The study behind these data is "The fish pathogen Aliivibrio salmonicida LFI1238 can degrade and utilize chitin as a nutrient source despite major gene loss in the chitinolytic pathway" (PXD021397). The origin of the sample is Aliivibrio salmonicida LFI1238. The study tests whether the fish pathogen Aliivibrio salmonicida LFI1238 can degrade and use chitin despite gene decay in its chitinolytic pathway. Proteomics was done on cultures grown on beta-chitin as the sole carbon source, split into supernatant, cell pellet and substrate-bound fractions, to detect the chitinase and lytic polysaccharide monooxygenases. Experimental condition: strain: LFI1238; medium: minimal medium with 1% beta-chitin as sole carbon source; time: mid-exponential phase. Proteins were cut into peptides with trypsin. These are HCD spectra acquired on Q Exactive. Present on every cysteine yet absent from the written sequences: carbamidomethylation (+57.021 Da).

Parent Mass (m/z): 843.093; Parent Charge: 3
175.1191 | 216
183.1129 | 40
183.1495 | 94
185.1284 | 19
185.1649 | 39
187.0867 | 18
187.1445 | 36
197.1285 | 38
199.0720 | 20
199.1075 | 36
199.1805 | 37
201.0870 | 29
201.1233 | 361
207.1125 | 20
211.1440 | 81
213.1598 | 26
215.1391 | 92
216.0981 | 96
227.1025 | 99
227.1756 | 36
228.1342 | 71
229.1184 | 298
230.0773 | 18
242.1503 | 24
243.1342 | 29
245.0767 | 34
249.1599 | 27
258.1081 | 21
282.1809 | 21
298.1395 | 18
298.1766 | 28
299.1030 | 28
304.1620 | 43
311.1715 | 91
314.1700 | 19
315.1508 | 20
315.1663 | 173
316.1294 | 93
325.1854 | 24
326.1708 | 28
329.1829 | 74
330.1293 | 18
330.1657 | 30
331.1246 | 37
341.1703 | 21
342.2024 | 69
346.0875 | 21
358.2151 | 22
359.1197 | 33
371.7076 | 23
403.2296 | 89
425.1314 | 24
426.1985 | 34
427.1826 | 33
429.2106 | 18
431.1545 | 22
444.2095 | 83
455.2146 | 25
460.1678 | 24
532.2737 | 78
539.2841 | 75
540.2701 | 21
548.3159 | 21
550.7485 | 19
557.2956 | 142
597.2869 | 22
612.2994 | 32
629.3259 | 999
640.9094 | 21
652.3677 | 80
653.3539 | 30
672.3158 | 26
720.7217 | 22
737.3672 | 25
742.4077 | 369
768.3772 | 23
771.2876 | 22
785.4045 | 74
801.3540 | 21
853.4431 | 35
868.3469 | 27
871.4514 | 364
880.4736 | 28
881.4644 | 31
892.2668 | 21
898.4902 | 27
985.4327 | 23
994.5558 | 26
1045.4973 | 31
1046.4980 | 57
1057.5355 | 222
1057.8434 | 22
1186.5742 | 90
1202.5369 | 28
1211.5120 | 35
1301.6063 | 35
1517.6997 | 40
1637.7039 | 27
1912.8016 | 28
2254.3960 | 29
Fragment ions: 175.1191 (y1), 183.1495 (internal LP-CO), 187.1445 (internal TL-CO), 197.1285 (internal TL-H2O), 199.1075 (internal PE-CO), 199.1805 (internal IL-CO), 201.1233 (a2), 211.1440 (internal LP), 215.1391 (internal TL), 216.0981 (internal NT), 227.1025 (internal PE), 227.1756 (internal IL), 228.1342 (internal LN), 229.1184 (b2), 230.0773 (internal ND), 243.1342 (internal EL), 245.0767 (internal DE), 304.1620 (y2), 311.1715 (internal LNT-H2O), 315.1663 (y5 2+), 316.1294 (internal EW), 326.1708 (internal PEV), 329.1829 (internal LNT), 330.1657 (internal TLD), 331.1246 (internal TND), 342.2024 (b3), 359.1197 (internal NDE), 371.7076 (y6 2+), 403.2296 (y3), 429.2106 (internal WEL), 431.1545 (internal DEW), 444.2095 (internal NTLD), 455.2146 (internal PEVE), 460.1678 (internal TNDE), 532.2737 (y4), 539.2841 (b5-H2O), 540.2701 (b5-NH3), 557.2956 (b5), 612.2994 (y5-NH3), 629.3259 (y5), 652.3677 (b6-H2O), 653.3539 (b6-NH3), 742.4077 (y6), 768.3772 (b7-NH3), 785.4045 (b7), 853.4431 (y7-H2O), 871.4514 (y7), 880.4736 (b8-H2O), 881.4644 (b8-NH3), 898.4902 (b8), 1057.5355 (y8), 1186.5742 (y9), 1301.6063 (y10)
Candidate sequences:
#1 DILNTLDLLTNDEWELPEVER, 99%
Explained intensity: 82%; Bonds covered: 15 of 20; Protein match: Calcineurin-like phosphoesterase (VSAL_p840_64, B6ET35); Taxon: Aliivibrio salmonicida; Precursor neutral mass: 2526.257 Da; Residues the ladder does not order: D1-I2, N4-T5, L6-D7, L9-N11